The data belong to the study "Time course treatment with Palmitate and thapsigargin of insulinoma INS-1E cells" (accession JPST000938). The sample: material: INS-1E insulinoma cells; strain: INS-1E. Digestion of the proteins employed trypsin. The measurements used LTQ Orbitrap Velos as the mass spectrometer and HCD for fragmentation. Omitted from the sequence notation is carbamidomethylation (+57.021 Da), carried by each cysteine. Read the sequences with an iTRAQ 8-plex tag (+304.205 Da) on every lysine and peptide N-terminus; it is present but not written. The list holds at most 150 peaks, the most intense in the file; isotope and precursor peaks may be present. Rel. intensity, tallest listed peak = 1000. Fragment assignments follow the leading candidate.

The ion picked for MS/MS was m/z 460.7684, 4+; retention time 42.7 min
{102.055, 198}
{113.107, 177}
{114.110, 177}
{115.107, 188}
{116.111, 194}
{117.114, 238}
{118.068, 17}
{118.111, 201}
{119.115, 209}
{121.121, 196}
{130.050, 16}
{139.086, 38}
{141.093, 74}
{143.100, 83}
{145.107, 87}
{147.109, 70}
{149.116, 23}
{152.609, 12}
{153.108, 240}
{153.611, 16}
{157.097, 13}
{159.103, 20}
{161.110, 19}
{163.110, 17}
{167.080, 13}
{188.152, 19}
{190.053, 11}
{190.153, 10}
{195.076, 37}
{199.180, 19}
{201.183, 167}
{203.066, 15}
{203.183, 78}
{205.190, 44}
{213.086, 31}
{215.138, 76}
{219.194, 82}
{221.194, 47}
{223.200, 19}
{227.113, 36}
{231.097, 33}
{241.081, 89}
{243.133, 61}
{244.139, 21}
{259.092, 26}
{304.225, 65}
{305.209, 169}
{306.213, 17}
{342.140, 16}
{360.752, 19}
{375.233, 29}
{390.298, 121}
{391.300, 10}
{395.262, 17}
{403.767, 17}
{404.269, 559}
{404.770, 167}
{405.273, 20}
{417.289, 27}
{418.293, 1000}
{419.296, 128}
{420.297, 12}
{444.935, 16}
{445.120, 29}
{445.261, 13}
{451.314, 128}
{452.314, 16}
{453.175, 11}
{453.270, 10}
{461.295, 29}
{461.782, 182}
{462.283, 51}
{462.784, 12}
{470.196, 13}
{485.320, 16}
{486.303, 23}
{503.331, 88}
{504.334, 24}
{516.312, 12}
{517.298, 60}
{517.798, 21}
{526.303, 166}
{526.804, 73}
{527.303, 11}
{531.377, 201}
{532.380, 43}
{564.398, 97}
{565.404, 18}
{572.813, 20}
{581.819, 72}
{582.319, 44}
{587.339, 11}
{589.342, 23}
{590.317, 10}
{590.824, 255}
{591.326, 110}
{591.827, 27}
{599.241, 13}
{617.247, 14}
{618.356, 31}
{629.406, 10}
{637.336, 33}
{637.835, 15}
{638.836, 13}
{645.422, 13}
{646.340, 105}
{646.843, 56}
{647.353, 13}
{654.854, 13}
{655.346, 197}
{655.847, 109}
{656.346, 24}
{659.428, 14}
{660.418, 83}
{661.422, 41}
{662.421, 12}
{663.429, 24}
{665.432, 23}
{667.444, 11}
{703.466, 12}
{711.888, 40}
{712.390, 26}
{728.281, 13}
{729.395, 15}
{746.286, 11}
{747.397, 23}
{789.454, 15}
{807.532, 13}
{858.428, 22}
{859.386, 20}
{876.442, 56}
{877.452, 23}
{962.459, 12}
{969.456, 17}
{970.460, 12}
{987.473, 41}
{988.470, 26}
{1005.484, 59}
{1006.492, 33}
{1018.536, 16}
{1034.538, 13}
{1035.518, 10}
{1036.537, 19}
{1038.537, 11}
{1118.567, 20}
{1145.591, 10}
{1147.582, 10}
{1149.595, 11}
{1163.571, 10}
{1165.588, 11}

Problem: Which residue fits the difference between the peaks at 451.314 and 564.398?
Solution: The two peaks differ by 113.084; this matches leucine or isoleucine (L/I), residue mass 113.084.

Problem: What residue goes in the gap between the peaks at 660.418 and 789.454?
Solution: Observed 129.036, residue mass 129.043, matched to glutamate (E).

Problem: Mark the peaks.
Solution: imm(E) 102.055 | reporter 113.107 | reporter 114.110 | reporter 115.107 | reporter 116.111 | reporter 117.114 | reporter 118.111 | reporter 119.115 | reporter 121.121 | int(DS) 203.066 | int(LE-CO) 215.138 | int(EE-CO) 231.097 | int(EE-H2O) 241.081 | int(LE) 243.133 | int(SR) 244.139 | int(EE) 259.092 | cleaved tag 305.209 | cleaved tag 13C 306.213 | y3(2+) 360.752 | a1 390.298 | a1 13C 391.300 | y4-H2O(2+) 395.262 | y4(2+) 404.269 | y4(2+) 13C 404.770 | y4(2+) 13C2 405.273 | b1 418.293 | b1 13C 419.296 | b1 13C2 420.297 | y1 451.314 | y1 13C 452.314 | y5-NH3(2+) 453.270 | y6-H2O(2+) 517.298 | y6-H2O(2+) 13C 517.798 | y6(2+) 526.303 | y6(2+) 13C 526.804 | y6(2+) 13C2 527.303 | b2 531.377 | b2 13C 532.380 | y2 564.398 | y2 13C 565.404 | y7-H2O(2+) 581.819 | y7-H2O(2+) 13C 582.319 | y7(2+) 590.824 | y7(2+) 13C 591.326 | y7(2+) 13C2 591.827 | y8-H2O(2+) 646.340 | y8-H2O(2+) 13C 646.843 | y8-H2O(2+) 13C2 647.353 | y8(2+) 655.346 | y8(2+) 13C 655.847 | y8(2+) 13C2 656.346 | b3 660.418 | b3 13C 661.422 | b3 13C2 662.421 | y3-NH3 703.466 | y9(2+) 711.888 | y9(2+) 13C 712.390 | b4 789.454 | y4 807.532

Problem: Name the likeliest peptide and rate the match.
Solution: LLEEEDSRLK 0.99

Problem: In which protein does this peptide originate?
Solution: Uncharacterized protein RGD1310931_predicted (Ccdc124, A6K9Y9, Rattus norvegicus), residues 73 to 82.

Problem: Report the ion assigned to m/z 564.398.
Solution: The annotation at m/z 564.398 is y2, which stands for the last 2 residues (LK), charge 1+.